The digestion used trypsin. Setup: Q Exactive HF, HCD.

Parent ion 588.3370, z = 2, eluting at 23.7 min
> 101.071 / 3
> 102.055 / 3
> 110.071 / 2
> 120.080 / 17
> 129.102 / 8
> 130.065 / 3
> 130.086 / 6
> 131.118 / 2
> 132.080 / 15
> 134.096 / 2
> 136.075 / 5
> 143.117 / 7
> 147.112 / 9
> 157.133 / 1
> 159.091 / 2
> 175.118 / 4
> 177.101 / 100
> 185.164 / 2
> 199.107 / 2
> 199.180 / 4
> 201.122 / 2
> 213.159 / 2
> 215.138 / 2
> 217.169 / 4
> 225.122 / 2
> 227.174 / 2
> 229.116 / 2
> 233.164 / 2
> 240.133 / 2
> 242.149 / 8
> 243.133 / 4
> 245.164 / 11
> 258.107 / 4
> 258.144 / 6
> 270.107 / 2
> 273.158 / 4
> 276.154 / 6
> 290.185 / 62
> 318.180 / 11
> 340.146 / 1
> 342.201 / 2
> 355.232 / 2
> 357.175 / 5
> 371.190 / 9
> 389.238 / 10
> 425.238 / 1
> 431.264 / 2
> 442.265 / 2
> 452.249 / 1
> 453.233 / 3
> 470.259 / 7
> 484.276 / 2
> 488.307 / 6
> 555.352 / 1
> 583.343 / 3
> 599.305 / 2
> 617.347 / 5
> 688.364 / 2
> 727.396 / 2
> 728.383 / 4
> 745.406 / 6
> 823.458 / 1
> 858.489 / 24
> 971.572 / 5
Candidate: [Carbamidomethyl]-FLLQEVLEK - 90%
Elemental formula: C55H90N12O16
Monoisotopic mass: 1174.6598 Da
Cleavages seen: 8 of 8
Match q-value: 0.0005
Measured neutral mass: 1174.659 Da
Fragment annotation:
imm(Q)	101.071
imm(E)	102.055
imm(F)	120.080
y1-H2O	129.102
y1-NH3	130.086
y1	147.112
a1	177.101
int(VL-CO)	185.164
int(LL-CO)	199.180
int(EV-CO)	201.122
int(VL)	213.159
int(LE-CO)	215.138
int(LE-H2O)	225.122
int(LL)	227.174
int(EV)	229.116
int(LQ)	242.149
int(LE)	243.133
int(QE)	258.107
y2-H2O	258.144
y2	276.154
a2	290.185
b2	318.180
int(EVL)	342.201
int(LLQ)	355.232
int(QEV)	357.175
int(LQE)	371.190
y3	389.238
b3	431.264
int(LQEV)	470.259
int(LLQE)	484.276
y4	488.307
y5	617.347
b5	688.364
y6-H2O	727.396
y6-NH3	728.383
y6	745.406
y7	858.489
y8	971.572